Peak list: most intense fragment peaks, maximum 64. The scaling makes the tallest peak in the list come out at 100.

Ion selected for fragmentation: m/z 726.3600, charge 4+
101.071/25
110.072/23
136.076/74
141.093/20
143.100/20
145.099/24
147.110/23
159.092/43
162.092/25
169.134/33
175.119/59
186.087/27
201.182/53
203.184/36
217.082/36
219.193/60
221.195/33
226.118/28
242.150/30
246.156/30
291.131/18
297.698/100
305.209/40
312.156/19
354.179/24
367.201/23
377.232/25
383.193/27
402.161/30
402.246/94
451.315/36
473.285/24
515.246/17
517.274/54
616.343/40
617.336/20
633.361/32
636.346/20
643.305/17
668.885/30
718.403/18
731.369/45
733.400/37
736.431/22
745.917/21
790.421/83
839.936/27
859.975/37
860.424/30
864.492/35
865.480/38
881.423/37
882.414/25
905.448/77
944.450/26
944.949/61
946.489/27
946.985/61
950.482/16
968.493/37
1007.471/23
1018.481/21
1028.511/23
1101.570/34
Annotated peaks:
m/z 175.119: y1
m/z 246.156: y2
m/z 473.285: y4
m/z 636.346: y5
m/z 733.400: y6
m/z 367.201: y6^2
m/z 790.421: y7
m/z 905.448: y8
m/z 1101.570: y10
m/z 217.082: b2
m/z 402.161: b4
m/z 515.246: b5
m/z 643.305: b6
m/z 312.156: internal DPV
m/z 101.071: immonium Q
m/z 136.076: immonium Y
Putative IDs:
  TDGQLQMYDTTK(itraq8)DPVDGPYNIAR (0.99)
Modifications: an iTRAQ 8-plex tag on K12
Chemical formula: C118[13C]7H196N33[15N]O43S
Backbone bonds with an ion: 12 of 22
Precursor neutral mass: 2901.411 Da

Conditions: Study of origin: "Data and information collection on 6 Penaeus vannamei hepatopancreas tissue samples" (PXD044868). Taxonomy: Penaeus vannamei. Experimental condition: material: hepatopancreas; treatment: white spot syndrome virus infection; time: 12 h post infection. Digestion was done with trypsin. MS instrument: Q Exactive HF.